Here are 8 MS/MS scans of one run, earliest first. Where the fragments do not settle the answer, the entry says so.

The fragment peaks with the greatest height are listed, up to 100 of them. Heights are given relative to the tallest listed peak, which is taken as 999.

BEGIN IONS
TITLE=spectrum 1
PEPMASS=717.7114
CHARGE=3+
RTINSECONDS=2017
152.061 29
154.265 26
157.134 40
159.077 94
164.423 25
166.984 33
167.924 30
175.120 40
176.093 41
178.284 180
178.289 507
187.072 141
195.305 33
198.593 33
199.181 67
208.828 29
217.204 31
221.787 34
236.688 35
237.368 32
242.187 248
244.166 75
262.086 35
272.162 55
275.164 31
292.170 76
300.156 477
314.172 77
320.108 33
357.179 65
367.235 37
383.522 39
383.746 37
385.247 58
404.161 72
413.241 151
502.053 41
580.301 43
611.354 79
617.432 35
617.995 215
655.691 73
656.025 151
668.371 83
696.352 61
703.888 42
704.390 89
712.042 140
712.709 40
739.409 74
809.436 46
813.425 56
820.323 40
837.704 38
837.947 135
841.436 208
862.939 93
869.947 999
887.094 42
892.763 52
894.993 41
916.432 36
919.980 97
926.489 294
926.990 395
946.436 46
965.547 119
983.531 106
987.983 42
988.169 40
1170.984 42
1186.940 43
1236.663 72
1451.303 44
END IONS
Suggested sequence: GEILGGM(+15.99)AAVE(+14.02)QPEKPAAQPK
Chance of being right: 0.85
Source protein: Small ribosomal subunit protein uS3 (rpsC, P0A7V5) | Location: 205-225 | Organism: Escherichia coli
Ions assigned: 869.95 [y(17) 2+], 300.16 [b(3)], 926.99 [y(18) 2+ isotope], 926.49 [y(18) 2+], 618.00 [y(18) 3+], 841.44 [y(16) 2+], 413.24 [b(4)], 656.03 [y(19) 3+ isotope], 187.07 [b(2)], 712.04 [prec-NH3 3+], 837.95 [y(17)-CH4SO 2+], 965.55 [y(9)], 159.08 [a(2)], 668.37 [y(12) 2+], 611.35 [y(6)], 314.17 [internal AVE(+14.02)], 244.17 [y(2)], 739.41 [y(14) 2+], 655.69 [y(19) 3+], 1236.66 [y(11)], 385.25 [a(4)], 272.16 [a(3)], 809.44 [y(16)-CH4SO 2+], 703.89 [y(13) 2+], 262.09 [internal GGM(+15.99)]

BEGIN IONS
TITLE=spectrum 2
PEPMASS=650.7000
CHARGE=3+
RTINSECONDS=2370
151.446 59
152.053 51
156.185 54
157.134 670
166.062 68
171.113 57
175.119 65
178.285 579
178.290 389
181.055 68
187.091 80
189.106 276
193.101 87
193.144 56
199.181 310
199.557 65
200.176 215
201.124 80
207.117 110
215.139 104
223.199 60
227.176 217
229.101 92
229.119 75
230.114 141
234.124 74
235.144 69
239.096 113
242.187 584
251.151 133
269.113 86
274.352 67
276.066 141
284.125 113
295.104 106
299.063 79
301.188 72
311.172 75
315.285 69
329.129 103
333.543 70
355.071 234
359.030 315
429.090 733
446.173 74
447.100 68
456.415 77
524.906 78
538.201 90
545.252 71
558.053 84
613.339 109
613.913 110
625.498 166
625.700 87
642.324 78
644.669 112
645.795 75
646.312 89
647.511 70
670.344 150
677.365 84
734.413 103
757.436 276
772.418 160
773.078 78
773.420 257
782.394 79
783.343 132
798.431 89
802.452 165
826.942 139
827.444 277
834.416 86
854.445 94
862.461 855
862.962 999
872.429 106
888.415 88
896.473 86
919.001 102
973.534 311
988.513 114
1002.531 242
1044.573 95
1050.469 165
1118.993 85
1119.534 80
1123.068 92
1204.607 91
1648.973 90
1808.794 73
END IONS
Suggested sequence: unidentified

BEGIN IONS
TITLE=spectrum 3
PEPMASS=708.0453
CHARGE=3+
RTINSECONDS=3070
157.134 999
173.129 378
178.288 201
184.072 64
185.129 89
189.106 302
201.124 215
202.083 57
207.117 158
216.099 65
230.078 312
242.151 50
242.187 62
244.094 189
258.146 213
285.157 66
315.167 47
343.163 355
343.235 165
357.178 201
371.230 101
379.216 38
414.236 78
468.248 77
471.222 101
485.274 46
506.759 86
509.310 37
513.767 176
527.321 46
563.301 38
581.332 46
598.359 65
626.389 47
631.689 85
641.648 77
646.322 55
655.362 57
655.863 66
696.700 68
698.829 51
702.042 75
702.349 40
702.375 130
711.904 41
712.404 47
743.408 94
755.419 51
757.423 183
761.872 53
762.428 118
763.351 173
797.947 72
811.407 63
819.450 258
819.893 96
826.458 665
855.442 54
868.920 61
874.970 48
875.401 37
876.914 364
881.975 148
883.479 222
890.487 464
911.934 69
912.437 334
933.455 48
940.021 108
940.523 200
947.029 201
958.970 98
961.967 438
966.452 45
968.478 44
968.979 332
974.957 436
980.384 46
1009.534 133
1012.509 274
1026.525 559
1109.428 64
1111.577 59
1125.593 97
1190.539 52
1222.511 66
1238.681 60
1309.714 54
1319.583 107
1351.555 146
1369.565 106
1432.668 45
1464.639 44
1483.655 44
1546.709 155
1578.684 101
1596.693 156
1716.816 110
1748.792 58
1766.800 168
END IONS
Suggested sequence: NDLQGATLAIVPGDPDR(+14.02)VEK
Chance of being right: 0.45
Other candidates: NDLQGATLAIVPGDPD(+14.02)RVEK 0.35; NDLQGATLAIVPGDPDRVE(+14.02)K 0.05
The doubt is over which residue is modified.
Source protein: Uridine phosphorylase (udp, P12758) | Location: 14-33 | Organism: Escherichia coli
Ions assigned, assuming the first: 826.46 [y(16) 2+], 1026.53 [y(9)], 890.49 [y(17) 2+], 343.16 [b(3)], 912.44 [y(8)-NH3], 230.08 [b(2)], 258.15 [y(2)-H2O], 947.03 [y(18) 2+], 357.18 [internal DLQ], 757.42 [y(6)], 513.77 [y(9) 2+], 881.98 [y(17)-NH3 2+], 702.38 [prec-NH3 3+], 762.43 [y(14) 2+], 471.22 [b(4)], 1125.59 [y(10)], 631.69 [y(18) 3+], 702.04 [prec-H2O 3+], 797.95 [y(15) 2+], 655.86 [y(12) 2+ isotope], 1238.68 [y(11)], 202.08 [a(2)], 655.36 [y(12) 2+], 1309.71 [y(12)], 315.17 [a(3)], 712.40 [y(13) 2+ isotope], 711.90 [y(13) 2+], 379.22 [y(6) 2+], 563.30 [y(10) 2+]

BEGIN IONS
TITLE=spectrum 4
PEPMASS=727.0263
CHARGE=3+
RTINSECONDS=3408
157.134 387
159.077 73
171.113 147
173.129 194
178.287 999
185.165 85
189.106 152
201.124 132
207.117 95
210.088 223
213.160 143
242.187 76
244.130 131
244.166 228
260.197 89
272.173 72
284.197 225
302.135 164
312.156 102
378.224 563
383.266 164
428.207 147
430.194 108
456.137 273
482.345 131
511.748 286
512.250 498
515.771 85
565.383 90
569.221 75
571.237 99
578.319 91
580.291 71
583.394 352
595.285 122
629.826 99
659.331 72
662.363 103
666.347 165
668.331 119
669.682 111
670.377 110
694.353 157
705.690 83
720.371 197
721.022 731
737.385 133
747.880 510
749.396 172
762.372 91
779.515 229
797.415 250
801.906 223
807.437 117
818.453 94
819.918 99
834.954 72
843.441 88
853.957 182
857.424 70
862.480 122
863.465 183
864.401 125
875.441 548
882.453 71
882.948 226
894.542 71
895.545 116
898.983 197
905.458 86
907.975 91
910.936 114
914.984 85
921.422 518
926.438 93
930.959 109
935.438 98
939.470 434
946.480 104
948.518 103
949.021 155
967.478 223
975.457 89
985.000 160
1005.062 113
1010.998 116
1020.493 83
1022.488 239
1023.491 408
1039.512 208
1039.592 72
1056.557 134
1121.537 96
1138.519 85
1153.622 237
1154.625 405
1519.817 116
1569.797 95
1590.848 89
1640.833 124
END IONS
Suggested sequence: TGE(+14.02)QFERPVTVGYMYM(+15.99)LK
Chance of being right: 0.55
Other candidates: TGE(+14.02)QFERPVTVGYM(+15.99)YMLK 0.35
The doubt is over which residue is modified.
Source protein: DNA-directed RNA polymerase subunit beta (rpoB, P0A8V4) | Location: 1217-1234 | Organism: Escherichia coli
Ions assigned, assuming the first: 721.02 [prec-H2O 3+], 875.44 [y(14) 2+], 921.42 [y(7)], 939.47 [y(15) 2+], 801.91 [y(13) 2+], 1039.51 [y(17) 2+], 302.14 [b(3)], 737.39 [y(12) 2+], 864.40 [y(6)], 1011.00 [y(16) 2+], 930.96 [y(15)-NH3 2+], 430.19 [b(4)], 629.83 [b(11) 2+], 1121.54 [y(9)], 260.20 [y(2)], 843.44 [y(14)-CH4SO 2+], 1020.49 [y(8)], 705.69 [prec-CH4SO 3+], 242.19 [y(2)-H2O], 159.08 [b(2)], 659.33 [y(11) 2+], 580.29 [b(10) 2+], 857.42 [y(7)-CH4SO]

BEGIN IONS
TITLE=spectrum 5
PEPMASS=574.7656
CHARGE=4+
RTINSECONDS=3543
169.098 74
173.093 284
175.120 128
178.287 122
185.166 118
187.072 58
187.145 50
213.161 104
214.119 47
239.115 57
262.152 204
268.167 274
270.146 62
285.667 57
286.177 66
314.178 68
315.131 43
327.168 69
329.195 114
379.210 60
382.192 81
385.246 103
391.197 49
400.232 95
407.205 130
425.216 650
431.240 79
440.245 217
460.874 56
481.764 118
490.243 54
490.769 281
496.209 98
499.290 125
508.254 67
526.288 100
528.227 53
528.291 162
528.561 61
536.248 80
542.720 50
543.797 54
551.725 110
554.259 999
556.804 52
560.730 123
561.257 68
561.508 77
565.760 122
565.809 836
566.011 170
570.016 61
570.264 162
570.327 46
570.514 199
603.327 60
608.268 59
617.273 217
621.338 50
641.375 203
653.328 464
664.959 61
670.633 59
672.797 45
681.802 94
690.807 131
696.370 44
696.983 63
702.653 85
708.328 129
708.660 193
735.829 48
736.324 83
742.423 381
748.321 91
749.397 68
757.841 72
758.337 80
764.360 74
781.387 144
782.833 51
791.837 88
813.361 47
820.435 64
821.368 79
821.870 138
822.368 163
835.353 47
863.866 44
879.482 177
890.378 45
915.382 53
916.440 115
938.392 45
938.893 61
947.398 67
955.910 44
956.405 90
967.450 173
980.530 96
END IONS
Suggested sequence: ATIVNAGSSDFLEGEQVEYSR, carrying an aluminium ion in place of three protons (+23.958 Da) at an undetermined site
Chance of being right: 0.90
Source protein: DNA-directed RNA polymerase subunit beta' (rpoC, P0A8T8) | Location: 1264-1284 | Organism: Escherichia coli
Ions assigned: 554.26 [y(4)], 425.22 [y(3)], 653.33 [y(5)], 173.09 [b(2)], 268.17 [b(3)-H2O], 617.27 [y(10) 2+], 262.15 [y(2)], 570.51 [prec-NH3 4+], 570.26 [prec-H2O 4+], 781.39 [y(6)], 690.81 [y(11) 2+], 407.21 [y(3)-H2O], 175.12 [y(1)], 499.29 [b(5)], 560.73 [y(9) 2+], 185.17 [internal IV-CO], 916.44 [b(10)], 551.73 [y(9)-H2O 2+], 213.16 [internal IV], 385.25 [b(4)], 496.21 [y(8) 2+], 681.80 [y(11)-H2O 2+], 748.32 [y(12) 2+], 956.41 [y(17) 2+], 791.84 [y(13) 2+], 382.19 [y(6)-H2O 2+], 536.25 [y(4)-H2O], 764.36 [y(6)-NH3], 327.17 [y(5) 2+], 947.40 [y(17)-H2O 2+], 286.18 [b(3)], 608.27 [y(10)-H2O 2+], 187.07 [internal EG], 782.83 [y(13)-H2O 2+], 391.20 [y(6) 2+], 214.12 [internal VN], 835.35 [y(14) 2+], 570.33 [b(6)], 890.38 [y(16)-H2O 2+], 696.37 [b(8)-H2O], 863.87 [y(15) 2+]

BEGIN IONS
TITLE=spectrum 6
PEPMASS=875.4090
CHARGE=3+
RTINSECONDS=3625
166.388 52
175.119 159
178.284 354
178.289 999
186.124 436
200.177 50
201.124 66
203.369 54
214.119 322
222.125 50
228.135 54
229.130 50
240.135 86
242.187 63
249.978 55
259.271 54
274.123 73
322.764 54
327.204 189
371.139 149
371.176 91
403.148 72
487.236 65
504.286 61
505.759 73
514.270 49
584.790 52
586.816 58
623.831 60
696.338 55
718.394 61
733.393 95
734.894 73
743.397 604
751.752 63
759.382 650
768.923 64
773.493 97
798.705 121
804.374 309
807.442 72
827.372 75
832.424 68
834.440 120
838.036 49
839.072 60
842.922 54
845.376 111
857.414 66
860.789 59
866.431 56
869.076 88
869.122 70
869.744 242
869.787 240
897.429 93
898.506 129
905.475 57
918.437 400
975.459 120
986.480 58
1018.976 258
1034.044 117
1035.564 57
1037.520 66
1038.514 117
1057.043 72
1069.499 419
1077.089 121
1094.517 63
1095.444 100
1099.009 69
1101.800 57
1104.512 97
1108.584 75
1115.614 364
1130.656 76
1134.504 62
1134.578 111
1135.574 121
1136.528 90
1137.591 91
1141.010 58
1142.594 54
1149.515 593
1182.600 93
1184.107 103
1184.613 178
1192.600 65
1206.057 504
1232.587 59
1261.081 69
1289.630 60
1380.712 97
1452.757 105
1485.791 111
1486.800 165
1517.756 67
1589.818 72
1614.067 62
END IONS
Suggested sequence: NVLC(+57.02)TSNPYE(+14.02)SQLHAEAYEWAK
Chance of being right: 0.35
Ions assigned: 1149.52 [y(19) 2+], 1206.06 [y(20) 2+], 186.12 [a(2)], 1069.50 [y(18) 2+], 918.44 [y(15) 2+], 214.12 [b(2)], 804.37 [y(20) 3+], 1018.98 [y(17) 2+], 869.74 [prec-NH3 3+], 327.20 [b(3)], 975.46 [y(16) 2+], 1104.51 [y(9)], 201.12 [y(2)-NH3], 487.24 [b(4)], 1141.01 [y(19)-NH3 2+], 696.34 [y(5)]

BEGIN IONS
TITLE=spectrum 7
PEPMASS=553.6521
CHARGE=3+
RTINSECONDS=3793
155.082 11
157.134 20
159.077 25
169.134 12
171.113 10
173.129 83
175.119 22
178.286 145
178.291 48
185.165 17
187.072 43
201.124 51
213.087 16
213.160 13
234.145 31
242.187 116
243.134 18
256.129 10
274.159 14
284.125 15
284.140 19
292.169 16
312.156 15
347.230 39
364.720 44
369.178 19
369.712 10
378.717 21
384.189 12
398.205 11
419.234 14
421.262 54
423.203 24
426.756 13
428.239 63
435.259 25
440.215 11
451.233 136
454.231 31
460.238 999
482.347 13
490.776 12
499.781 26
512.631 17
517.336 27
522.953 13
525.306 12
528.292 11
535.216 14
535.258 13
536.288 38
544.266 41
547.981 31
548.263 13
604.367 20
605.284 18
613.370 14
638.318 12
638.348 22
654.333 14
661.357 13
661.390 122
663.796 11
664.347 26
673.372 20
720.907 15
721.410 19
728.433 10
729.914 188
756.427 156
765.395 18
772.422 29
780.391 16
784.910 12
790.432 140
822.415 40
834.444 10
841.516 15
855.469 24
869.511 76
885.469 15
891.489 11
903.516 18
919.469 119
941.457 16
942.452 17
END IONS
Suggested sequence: SLLRE(+14.02)E(+14.02)IEGSGILSK
Chance of being right: 0.55
Other candidates: SLLR(+14.02)EE(+14.02)IEGSGILSK 0.30
The doubt is over which residue is modified.
Source protein: DNA-directed RNA polymerase subunit beta (rpoB, P0A8V4) | Location: 408-422 | Organism: Escherichia coli
Ions assigned, assuming the first: 729.91 [y(13) 2+], 756.43 [b(6)], 790.43 [y(8)], 661.39 [y(7)], 173.13 [a(2)], 869.51 [b(7)], 201.12 [b(2)], 347.23 [y(3)], 234.15 [y(2)], 547.98 [prec-NH3 3+], 772.42 [y(8)-H2O], 517.34 [y(5)], 499.78 [b(8) 2+], 435.26 [b(7) 2+], 378.72 [b(6) 2+], 604.37 [y(6)], 673.37 [y(12) 2+], 721.41 [y(13)-H2O 2+ isotope], 903.52 [y(9)], 841.52 [a(7)], 720.91 [y(13)-H2O 2+], 613.37 [b(5)], 490.78 [b(8)-H2O 2+], 528.29 [b(9) 2+], 369.71 [b(6)-H2O 2+], 728.43 [a(6)]

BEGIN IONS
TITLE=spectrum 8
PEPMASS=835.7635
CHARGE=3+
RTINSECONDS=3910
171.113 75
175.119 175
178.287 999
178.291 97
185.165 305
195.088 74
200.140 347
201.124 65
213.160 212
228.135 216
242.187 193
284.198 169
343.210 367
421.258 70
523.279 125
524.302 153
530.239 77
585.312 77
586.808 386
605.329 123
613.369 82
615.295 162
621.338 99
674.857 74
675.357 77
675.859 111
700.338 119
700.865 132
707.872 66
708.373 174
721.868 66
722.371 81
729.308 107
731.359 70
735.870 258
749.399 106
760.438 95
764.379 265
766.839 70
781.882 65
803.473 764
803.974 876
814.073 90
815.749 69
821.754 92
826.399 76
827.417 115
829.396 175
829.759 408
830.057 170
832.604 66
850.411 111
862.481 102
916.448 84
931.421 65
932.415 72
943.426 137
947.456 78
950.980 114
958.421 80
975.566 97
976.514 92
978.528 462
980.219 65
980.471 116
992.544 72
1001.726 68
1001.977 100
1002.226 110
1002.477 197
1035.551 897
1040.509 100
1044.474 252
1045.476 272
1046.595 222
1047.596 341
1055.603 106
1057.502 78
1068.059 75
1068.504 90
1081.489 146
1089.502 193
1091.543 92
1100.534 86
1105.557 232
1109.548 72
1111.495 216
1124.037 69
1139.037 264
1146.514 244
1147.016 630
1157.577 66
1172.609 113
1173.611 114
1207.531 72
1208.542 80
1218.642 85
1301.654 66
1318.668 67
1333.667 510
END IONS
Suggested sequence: KINNHNANEAINHGFALVTE(+14.02)ER
Chance of being right: 0.15
Other candidates: KINNHNANEAINHGFALVTEE(+14.02)R 0.15
The doubt is over which residue is modified.
Ions assigned, assuming the first: 1035.55 [y(9)], 1333.67 [b(12)], 978.53 [y(8)], 829.76 [prec-H2O 3+], 586.81 [y(10) 2+], 764.38 [b(14) 2+], 735.87 [b(13) 2+], 1089.50 [b(10)-NH3], 242.19 [b(2)], 829.40 [b(15)-NH3 2+], 175.12 [y(1)], 284.20 [internal ALV], 1173.61 [y(10) isotope], 1172.61 [y(10)], 1124.04 [y(20)-NH3 2+], 1157.58 [b(21)-NH3 2+]

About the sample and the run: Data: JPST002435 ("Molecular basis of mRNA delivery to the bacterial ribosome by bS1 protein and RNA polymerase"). Sampled organism(s): Escherichia coli. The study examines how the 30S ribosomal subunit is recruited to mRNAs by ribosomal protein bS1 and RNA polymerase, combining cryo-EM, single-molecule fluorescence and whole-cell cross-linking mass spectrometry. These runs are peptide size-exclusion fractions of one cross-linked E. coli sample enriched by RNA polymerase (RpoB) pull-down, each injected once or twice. Sample details: fraction: peptide SEC fraction 8. Proteolysis: trypsin. Instrument: Orbitrap Fusion Lumos; fragmentation: HCD.